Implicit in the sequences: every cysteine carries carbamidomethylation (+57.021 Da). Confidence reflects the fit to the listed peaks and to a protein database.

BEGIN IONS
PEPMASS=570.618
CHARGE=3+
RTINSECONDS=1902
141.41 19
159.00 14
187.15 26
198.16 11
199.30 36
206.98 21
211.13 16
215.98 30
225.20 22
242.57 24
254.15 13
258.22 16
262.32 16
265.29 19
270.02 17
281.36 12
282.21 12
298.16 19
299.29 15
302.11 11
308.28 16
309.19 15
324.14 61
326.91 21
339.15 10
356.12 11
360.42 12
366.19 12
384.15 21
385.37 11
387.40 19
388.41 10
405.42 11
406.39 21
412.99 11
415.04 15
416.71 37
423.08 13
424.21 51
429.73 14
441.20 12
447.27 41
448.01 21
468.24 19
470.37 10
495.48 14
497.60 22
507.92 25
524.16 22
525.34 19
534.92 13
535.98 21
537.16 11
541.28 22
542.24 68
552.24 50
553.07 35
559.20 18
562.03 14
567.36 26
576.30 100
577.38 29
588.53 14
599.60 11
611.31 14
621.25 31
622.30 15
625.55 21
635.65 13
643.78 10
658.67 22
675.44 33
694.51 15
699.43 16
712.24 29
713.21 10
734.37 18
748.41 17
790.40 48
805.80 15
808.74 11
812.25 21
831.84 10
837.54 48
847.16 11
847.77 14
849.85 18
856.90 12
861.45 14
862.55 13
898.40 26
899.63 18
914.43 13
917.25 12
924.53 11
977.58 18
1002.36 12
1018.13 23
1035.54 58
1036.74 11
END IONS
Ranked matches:
1. SHVPSLLDADVEGQSR, 99%
Modified residues: none; Chemical formula: C71H116N22O27; Calculated mass: 1708.8380 Da; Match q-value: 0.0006; From protein: Mitogen-activated protein kinase kinase kinase 21 (MAP3K21, Q5TCX8); Protein positions: 994-1009; Observed mass: 1708.832 Da
Ion assignments: 447.27 = y4, 576.30 = y5, 675.44 = y6, 790.40 = y7, 861.45 = y8, 225.20 = b2, 324.14 = b3, 211.13 = b4++, 621.25 = b6, 1035.54 = b10, 734.37 = b7 or y14-H2O++, 577.38 = y5 isotope, 622.30 = b6 isotope

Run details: Species listed for the study: Homo sapiens and Human coronavirus OC43. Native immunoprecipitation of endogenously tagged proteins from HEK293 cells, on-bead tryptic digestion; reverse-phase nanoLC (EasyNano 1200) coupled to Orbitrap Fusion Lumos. Conditions of this sample: strain: HEK293; material: cells. Digest: trypsin. MS instrument: Orbitrap Fusion Lumos | fragmentation: HCD. The fragment scans are low resolution (about ±0.5 m/z).